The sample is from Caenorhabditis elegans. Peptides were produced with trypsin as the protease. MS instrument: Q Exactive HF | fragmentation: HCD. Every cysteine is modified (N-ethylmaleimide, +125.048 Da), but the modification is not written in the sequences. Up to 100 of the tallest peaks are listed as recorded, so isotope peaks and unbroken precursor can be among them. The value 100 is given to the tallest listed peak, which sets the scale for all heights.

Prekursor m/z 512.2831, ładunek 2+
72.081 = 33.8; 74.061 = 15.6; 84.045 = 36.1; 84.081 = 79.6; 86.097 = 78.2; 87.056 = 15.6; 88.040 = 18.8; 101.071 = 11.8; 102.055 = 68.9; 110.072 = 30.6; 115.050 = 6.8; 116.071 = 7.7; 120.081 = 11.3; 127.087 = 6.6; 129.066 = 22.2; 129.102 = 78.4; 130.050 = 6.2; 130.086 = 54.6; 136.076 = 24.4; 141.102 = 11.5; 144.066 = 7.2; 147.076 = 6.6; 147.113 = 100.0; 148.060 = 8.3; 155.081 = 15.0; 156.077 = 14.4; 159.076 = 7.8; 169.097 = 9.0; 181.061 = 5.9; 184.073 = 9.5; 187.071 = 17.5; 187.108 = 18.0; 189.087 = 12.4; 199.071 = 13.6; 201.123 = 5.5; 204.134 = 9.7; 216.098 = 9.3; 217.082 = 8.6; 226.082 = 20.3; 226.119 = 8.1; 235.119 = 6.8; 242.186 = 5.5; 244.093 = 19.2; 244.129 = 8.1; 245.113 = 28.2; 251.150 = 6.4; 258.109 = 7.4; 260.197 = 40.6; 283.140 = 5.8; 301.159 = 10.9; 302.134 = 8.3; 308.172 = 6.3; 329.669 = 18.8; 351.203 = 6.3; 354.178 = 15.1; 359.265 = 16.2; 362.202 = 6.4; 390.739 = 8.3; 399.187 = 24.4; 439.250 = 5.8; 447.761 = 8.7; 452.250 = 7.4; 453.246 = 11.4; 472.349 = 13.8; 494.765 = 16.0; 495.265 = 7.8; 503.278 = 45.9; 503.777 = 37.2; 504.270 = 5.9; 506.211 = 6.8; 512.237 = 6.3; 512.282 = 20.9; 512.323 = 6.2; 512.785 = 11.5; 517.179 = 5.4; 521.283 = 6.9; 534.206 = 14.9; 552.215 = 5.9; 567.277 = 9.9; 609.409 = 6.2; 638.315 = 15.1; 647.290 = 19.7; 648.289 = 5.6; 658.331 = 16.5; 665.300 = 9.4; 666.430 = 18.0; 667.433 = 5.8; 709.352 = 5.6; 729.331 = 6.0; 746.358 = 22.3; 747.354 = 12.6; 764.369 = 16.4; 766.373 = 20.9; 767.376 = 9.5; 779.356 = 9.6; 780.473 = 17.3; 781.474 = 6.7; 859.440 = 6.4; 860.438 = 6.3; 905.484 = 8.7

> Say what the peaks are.
147.113 y1; 260.197 y2; 359.265 y3; 472.349 y4; 609.409 y5; 666.430 y6; 780.473 y7; 390.739 y7^2; 447.761 y8^2; 244.093 b2; 552.215 b5; 665.300 b6; 764.369 b7; 129.102 y1-H2O; 130.086 y1-NH3; 242.186 y2-H2O; 439.250 y8-NH3^2; 226.082 b2-H2O; 534.206 b5-H2O; 647.290 b6-H2O; 746.358 b7-H2O; 859.440 b8-H2O; 102.055 a1; 216.098 a2; 503.278 p-H2O^2; 512.282 p^2; 251.150 HL internal; 308.172 GHL internal; 72.081 immonium V; 84.045 immonium E-H2O; 84.081 immonium K-NH3; 86.097 immonium L/I; 87.056 immonium N; 110.072 immonium H; 503.777 p-H2O^2 isotope; 512.785 p^2 isotope; 648.289 b6-H2O isotope; 667.433 y6 isotope; 781.474 y7 isotope; 860.438 b8-H2O isotope

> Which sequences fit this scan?
ENNGHLVIK [0.99]

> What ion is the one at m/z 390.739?
What appears at m/z 390.739 is y7^2, namely the last 7 residues (NGHLVIK), charge 2+.

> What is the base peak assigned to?
The ion observed at m/z 147.113 is y1. It represents the last residue (K), charge 1+.